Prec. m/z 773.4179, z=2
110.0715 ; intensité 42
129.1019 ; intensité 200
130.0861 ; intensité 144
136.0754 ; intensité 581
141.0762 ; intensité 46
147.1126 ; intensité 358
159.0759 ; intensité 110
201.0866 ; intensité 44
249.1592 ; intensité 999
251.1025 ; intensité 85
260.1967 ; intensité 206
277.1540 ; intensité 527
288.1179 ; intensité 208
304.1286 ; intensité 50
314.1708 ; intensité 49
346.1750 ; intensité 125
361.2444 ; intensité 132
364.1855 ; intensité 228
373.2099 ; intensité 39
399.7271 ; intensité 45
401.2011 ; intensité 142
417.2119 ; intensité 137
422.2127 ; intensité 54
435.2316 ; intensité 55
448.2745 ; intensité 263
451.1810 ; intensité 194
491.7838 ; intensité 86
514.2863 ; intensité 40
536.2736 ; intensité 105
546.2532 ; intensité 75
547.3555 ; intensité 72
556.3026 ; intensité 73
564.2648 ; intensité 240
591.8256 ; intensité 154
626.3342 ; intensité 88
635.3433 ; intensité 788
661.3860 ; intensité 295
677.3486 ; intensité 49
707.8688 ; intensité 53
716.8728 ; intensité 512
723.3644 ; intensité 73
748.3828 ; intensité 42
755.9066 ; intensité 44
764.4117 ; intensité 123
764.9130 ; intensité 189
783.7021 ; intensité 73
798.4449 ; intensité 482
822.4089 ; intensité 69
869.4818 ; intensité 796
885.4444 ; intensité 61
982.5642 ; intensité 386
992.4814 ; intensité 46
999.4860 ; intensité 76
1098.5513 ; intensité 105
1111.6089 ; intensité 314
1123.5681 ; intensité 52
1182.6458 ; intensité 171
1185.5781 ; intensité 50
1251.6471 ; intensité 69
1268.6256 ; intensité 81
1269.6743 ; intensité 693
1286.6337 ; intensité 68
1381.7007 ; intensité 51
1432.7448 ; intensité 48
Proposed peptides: {"IYSAEIAHNVSTLK": 0.99}
Mods: none; Molecular formula: C69H112N18O22; Error: +0.9 ppm; Explained intensity: 94%; Backbone bonds with an ion: 13 of 13; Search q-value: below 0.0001; Protein match: Ribosomal protein L32e (AXG93_4875s1540, A0A176WNJ9); Protein's organism: Marchantia polymorpha; Observed mass: 1544.821 Da
Assignments:
110.0715 ; intensité 42 "immonium H"
129.1019 ; intensité 200 "y1-H2O"
130.0861 ; intensité 144 "y1-NH3"
136.0754 ; intensité 581 "immonium Y"
141.0762 ; intensité 46 "none"
147.1126 ; intensité 358 "y1"
159.0759 ; intensité 110 "int. SA"
201.0866 ; intensité 44 "int. AE"
249.1592 ; intensité 999 "a2"
251.1025 ; intensité 85 "int. YS"
260.1967 ; intensité 206 "y2"
277.1540 ; intensité 527 "b2"
288.1179 ; intensité 208 "int. SAE"
304.1286 ; intensité 50 "none"
314.1708 ; intensité 49 "int. AEI"
346.1750 ; intensité 125 "b3-H2O"
361.2444 ; intensité 132 "y3"
364.1855 ; intensité 228 "b3"
373.2099 ; intensité 39 "none"
399.7271 ; intensité 45 "y7^2"
401.2011 ; intensité 142 "int. SAEI"
417.2119 ; intensité 137 "b4-H2O"
422.2127 ; intensité 54 "int. AHNV"
435.2316 ; intensité 55 "none"
448.2745 ; intensité 263 "y4"
451.1810 ; intensité 194 "int. YSAE"
491.7838 ; intensité 86 "y9^2"
514.2863 ; intensité 40 "none"
536.2736 ; intensité 105 "a5"
546.2532 ; intensité 75 "b5-H2O"
547.3555 ; intensité 72 "none"
556.3026 ; intensité 73 "y10^2"
564.2648 ; intensité 240 "b5"
591.8256 ; intensité 154 "y11^2"
626.3342 ; intensité 88 "y12-H2O^2"
635.3433 ; intensité 788 "y12^2"
661.3860 ; intensité 295 "y6"
677.3486 ; intensité 49 "b6"
707.8688 ; intensité 53 "y13-H2O^2"
716.8728 ; intensité 512 "y13^2"
723.3644 ; intensité 73 "none"
748.3828 ; intensité 42 "b7"
755.9066 ; intensité 44 "none"
764.4117 ; intensité 123 "parent-H2O^2"
764.9130 ; intensité 189 "parent-H2O^2 13C"
783.7021 ; intensité 73 "none"
798.4449 ; intensité 482 "y7"
822.4089 ; intensité 69 "none"
869.4818 ; intensité 796 "y8"
885.4444 ; intensité 61 "b8"
982.5642 ; intensité 386 "y9"
992.4814 ; intensité 46 "none"
999.4860 ; intensité 76 "b9"
1098.5513 ; intensité 105 "b10"
1111.6089 ; intensité 314 "y10"
1123.5681 ; intensité 52 "none"
1182.6458 ; intensité 171 "y11"
1185.5781 ; intensité 50 "b11"
1251.6471 ; intensité 69 "none"
1268.6256 ; intensité 81 "b12-H2O"
1269.6743 ; intensité 693 "y12"
1286.6337 ; intensité 68 "b12"
1381.7007 ; intensité 51 "b13-H2O"
1432.7448 ; intensité 48 "y13"

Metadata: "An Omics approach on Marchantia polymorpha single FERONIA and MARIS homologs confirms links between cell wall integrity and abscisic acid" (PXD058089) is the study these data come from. The sample originates from Marchantia polymorpha. Sample details: run type: fraction series; material: thallus with rhizoids; pooled conditions: Tak-1, Tak-2, Mpfer-1, Mpmri-1; extract: strong cation exchange fractionation; fraction: SCX fraction 8. Enzyme used for proteolysis: trypsin. Fragment spectra were generated by HCD and measured on Q Exactive Plus.